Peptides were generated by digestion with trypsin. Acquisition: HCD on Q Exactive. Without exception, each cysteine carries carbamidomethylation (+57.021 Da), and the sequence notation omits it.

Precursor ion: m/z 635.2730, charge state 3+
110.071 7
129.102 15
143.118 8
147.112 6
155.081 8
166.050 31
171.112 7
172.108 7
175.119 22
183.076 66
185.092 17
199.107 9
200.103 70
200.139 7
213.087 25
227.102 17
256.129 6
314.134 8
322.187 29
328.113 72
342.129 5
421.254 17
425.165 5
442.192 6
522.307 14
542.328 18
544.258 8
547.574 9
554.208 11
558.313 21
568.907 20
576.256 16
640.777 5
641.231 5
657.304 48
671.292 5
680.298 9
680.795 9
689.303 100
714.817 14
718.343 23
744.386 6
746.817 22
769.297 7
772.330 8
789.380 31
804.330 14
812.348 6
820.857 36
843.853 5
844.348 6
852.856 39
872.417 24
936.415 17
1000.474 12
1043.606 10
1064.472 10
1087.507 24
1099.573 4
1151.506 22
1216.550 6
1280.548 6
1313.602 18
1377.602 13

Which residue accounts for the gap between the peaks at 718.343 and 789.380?
They sit 71.037 apart, and that matches alanine (A) (residue mass 71.037).

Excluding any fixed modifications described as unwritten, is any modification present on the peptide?
Yes - oxidation on M10.

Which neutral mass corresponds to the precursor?
The calculation (m/z − 1.00728) × 3 returns 1902.797 Da.

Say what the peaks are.
110.071 imm. H | 172.108 a2 | 175.119 y1 | 183.076 b2-NH3 | 185.092 internal PD-CO | 199.107 internal PE-CO | 200.103 b2 | 213.087 internal PD | 227.102 internal PE | 314.134 internal PES | 322.187 y2 | 328.113 internal PDD | 342.129 internal DPE | 421.254 y3 | 425.165 internal PDDP | 442.192 internal PESQ | 544.258 y9-CH4SO²⁺ | 554.208 internal PDDPE | 558.313 y4 | 568.907 y14³⁺ | 576.256 y9²⁺ | 640.777 y10²⁺ | 657.304 y11-CH4SO²⁺ | 680.298 y11-H2O²⁺ | 680.795 y11-NH3²⁺ | 689.303 y11²⁺ | 714.817 y12-CH4SO²⁺ | 718.343 y5 | 746.817 y12²⁺ | 772.330 y13-CH4SO²⁺ | 789.380 y6 | 804.330 y13²⁺ | 820.857 y14-CH4SO²⁺ | 843.853 y14-H2O²⁺ | 844.348 y14-NH3²⁺ | 852.856 y14²⁺ | 872.417 y7-CH4SO | 936.415 y7 | 1000.474 y8-CH4SO | 1064.472 y8 | 1087.507 y9-CH4SO | 1151.506 y9 | 1216.550 y10-CH4SO | 1280.548 y10 | 1313.602 y11-CH4SO | 1377.602 y11

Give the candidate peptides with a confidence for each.
1. AQPDDPESQM[Oxidation]ACHVFR, probability 0.99